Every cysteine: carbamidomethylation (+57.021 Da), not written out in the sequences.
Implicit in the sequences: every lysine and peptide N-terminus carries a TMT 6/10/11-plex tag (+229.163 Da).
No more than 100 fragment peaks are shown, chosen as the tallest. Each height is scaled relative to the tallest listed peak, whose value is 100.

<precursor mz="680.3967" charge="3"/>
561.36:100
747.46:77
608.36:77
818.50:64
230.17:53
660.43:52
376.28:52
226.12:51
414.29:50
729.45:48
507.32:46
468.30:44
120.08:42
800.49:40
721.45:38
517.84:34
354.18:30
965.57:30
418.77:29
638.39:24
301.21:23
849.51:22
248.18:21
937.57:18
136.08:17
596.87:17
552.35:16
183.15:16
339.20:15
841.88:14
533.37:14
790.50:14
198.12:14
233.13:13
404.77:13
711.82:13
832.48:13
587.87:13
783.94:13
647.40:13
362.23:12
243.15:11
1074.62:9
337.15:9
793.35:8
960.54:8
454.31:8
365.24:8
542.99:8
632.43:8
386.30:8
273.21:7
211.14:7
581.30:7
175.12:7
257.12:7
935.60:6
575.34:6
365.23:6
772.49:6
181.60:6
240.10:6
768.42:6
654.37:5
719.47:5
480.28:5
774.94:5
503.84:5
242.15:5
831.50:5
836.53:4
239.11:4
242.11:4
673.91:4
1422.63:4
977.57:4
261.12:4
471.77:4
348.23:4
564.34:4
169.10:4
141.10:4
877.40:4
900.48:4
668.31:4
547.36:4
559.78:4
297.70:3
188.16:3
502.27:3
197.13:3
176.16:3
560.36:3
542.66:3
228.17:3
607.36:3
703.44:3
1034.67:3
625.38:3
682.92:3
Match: ALFVSAFPQQLTMK [very strong]
Molecular formula: C90[13C]8H157N19[15N]2O23S; Calculated monoisotopic mass: 2038.1691 Da; Error: -0.4 ppm; Bonds covered: 13 of 13; Precursor neutral mass: 2038.168 Da; Order not fixed by the main ion series: none
Peak annotations: imm(F) 120.08, internal-PQ-CO 198.12, internal-PQ 226.12, intact tag 230.17, internal-QL 242.15, internal-QQ 257.12, a1 273.21, b1 301.21, internal-PQQ 354.18, y1 376.28, a2 386.30, b2 414.29, y6-H2O^2 480.28, y2 507.32, a3 533.37, b3 561.36, y3 608.36, a4 632.43, b4 660.43, y4-H2O 703.44, a5 719.47, y4 721.45, b5-H2O 729.45, b5 747.46, a6 790.50, b6-H2O 800.49, b6 818.50, y5-H2O 831.50, y5-NH3 832.48, y5 849.51, a7 937.57, y6-NH3 960.54, b7 965.57, y6 977.57, y7 1074.62

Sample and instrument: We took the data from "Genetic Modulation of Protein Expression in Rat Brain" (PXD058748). The sample comes from Rattus norvegicus. The sample was digested using trypsin. Note that the data were acquired on Orbitrap Fusion with HCD fragmentation.